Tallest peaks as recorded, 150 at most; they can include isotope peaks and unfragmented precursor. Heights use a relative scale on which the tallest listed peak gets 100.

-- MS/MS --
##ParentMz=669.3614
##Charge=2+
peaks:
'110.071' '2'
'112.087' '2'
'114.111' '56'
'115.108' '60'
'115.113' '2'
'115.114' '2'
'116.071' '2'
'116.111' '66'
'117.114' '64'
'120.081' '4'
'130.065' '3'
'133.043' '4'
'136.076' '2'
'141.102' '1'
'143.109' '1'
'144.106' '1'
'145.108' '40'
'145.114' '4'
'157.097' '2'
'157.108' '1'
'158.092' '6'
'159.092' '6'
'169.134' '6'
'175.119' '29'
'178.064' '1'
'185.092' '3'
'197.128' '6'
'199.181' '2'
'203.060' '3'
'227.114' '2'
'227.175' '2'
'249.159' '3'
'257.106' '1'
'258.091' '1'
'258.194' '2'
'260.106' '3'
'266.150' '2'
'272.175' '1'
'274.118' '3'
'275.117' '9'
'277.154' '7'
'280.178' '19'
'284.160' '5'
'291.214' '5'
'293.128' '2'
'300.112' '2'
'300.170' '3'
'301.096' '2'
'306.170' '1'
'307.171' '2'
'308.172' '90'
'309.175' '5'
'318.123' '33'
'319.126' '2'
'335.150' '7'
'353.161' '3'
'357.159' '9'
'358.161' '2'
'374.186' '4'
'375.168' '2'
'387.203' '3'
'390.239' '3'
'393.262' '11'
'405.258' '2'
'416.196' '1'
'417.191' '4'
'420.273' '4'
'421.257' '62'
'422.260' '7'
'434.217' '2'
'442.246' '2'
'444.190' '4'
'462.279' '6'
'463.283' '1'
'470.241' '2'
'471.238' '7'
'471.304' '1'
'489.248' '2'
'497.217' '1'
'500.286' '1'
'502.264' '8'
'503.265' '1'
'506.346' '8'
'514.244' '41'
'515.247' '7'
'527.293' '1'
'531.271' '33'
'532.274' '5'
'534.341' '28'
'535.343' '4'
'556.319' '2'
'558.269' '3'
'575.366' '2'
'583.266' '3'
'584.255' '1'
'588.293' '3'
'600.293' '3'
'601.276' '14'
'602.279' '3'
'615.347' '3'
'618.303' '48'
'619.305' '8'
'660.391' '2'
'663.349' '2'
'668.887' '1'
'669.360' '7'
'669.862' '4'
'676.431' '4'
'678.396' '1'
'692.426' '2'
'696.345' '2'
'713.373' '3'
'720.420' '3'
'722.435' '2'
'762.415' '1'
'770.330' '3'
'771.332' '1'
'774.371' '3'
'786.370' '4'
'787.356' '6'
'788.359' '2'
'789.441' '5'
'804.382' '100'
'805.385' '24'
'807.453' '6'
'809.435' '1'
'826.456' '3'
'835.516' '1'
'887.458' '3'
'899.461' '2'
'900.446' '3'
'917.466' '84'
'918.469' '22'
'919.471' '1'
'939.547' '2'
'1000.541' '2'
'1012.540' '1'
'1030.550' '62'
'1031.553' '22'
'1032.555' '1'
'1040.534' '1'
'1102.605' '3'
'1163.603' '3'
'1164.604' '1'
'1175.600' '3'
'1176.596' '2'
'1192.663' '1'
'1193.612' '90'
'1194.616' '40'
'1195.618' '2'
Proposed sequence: (itraq4)-YIIWSPVC(cam)R [very high]
PTMs: an iTRAQ 4-plex tag on the N-terminus and carbamidomethylation on C8
Calculated monoisotopic mass: 1336.7084 Da
Error: -0.1 ppm
Intensity explained: 79%
Bonds covered: 8 of 8
Residues whose order the peaks leave open: none
Fragment annotation: 804.38 y(6), 308.17 b(1), 917.47 y(7), 116.11 reporter ion, 117.11 reporter ion, 1030.55 y(8), 421.26 b(2), 115.11 reporter ion, 114.11 reporter ion, 618.30 y(5), 514.24 y(4)-NH3, 145.11 tag ion, 318.12 y(2)-NH3, 531.27 y(4), 175.12 y(1), 534.34 b(3), 805.39 y(6)+i, 1031.55 y(8)+i, 918.47 y(7)+i, 280.18 a(1), 601.28 y(5)-NH3, 393.26 a(2), 357.16 internal PVC(cam), 619.31 y(5)+i, 506.35 a(3), 335.15 y(2), 422.26 b(2)+i, 669.36 prec^2, 515.25 y(4)-NH3+i, 807.45 b(5), 787.36 y(6)-NH3, 197.13 internal PV, 169.13 internal PV-CO, 158.09 y(1)-NH3, 159.09 imm W, 789.44 b(5)-H2O, 532.27 y(4)+i, 309.18 b(1)+i, 284.16 internal SPV, 786.37 y(6)-H2O, 535.34 b(3)+i, 444.19 internal SPVC(cam), 133.04 imm C(cam), 417.19 y(3)-NH3, 669.86 prec^2+i, 185.09 internal SP, 720.42 b(4), 300.17 internal IW, 387.20 internal IWS, 274.12 internal WS, 260.11 internal VC(cam), 602.28 y(5)-NH3+i, 1163.60 b(8), 900.45 y(7)-NH3, 600.29 y(5)-H2O, 266.15 internal SPV-H2O, 136.08 imm Y, 319.13 y(2)-NH3+i, 115.11 reporter ion, 112.09 imm R-NH3, 434.22 y(3), 470.24 internal WSPV, 199.18 internal II-CO, 115.11 reporter ion, 788.36 y(6)-NH3+i, 692.43 a(4), 157.10 internal SP-CO, 358.16 internal PVC(cam)+i, 899.46 y(7)-H2O, 227.18 internal II, 919.47 y(7)+2i, 1032.56 y(8)+2i, 1012.54 y(8)-H2O, 1164.60 b(8)+i, 272.18 internal IW-CO, 500.29 internal IIWS, 157.11 y(1)-H2O

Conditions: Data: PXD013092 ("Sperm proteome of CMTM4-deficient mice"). Sampled organism(s): Mus musculus. Sample conditions: material: sperm; itraq mix: Cmtm4 knockout and wild type. Enzyme: trypsin. The instrument in this experiment was Q Exactive.